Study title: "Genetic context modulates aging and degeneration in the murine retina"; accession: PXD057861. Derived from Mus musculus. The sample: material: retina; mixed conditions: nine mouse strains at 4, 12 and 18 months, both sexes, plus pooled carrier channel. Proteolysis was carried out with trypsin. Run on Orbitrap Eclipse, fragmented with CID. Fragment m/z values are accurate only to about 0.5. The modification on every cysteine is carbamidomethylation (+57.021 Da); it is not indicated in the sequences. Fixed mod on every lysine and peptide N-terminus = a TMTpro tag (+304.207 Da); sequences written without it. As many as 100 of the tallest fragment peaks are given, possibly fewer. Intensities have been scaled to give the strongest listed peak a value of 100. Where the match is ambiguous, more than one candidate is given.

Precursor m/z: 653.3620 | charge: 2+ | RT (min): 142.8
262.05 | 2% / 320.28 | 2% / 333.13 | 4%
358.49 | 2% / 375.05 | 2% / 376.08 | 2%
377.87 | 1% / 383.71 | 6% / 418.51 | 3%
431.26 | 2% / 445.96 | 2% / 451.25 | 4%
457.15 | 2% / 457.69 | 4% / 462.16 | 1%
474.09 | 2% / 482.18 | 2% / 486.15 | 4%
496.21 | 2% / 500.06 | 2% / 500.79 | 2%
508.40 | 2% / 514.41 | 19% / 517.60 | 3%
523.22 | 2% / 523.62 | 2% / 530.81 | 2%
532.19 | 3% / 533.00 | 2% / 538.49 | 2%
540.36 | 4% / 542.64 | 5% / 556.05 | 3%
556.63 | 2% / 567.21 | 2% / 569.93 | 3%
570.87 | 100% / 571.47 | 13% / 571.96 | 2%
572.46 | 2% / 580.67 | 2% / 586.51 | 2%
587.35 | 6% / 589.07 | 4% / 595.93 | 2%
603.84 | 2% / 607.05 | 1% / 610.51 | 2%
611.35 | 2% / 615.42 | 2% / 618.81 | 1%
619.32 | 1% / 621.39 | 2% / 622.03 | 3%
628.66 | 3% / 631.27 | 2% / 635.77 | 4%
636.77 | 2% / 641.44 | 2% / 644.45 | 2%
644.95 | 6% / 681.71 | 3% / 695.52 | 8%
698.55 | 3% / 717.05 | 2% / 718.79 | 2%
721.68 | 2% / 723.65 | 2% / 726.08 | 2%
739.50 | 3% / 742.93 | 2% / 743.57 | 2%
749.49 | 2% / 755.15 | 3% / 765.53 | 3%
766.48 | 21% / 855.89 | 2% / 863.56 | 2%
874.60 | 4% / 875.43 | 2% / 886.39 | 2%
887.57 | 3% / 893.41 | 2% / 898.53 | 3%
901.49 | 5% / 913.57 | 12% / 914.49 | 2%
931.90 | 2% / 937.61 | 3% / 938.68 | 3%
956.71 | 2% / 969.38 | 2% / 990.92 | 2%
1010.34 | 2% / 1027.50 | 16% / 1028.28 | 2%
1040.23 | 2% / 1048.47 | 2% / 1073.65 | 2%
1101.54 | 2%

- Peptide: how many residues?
  8 residues.

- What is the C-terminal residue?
  F, phenylalanine.

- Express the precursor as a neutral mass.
  1304.709 Da, which is the difference m/z − 1.00728 multiplied by 2.

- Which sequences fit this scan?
  NLYAFNLF [99%]

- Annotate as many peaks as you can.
  b4 766.48; b2-H2O 514.41; b6 1027.50; b5 913.57; b3 695.52; y4 540.36; y7 887.57; y5 611.35; b5 isotope 914.49

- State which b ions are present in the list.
  b3, b4, b5 and b6.

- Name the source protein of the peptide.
  Vam6/Vps39-like protein (Vps39, Q8R5L3), residues 350 to 357 (shared; other genes: 1).

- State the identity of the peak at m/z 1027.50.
  The peak at m/z 1027.50 comes from b6, that is, the first 6 residues (NLYAFN), charge 1+.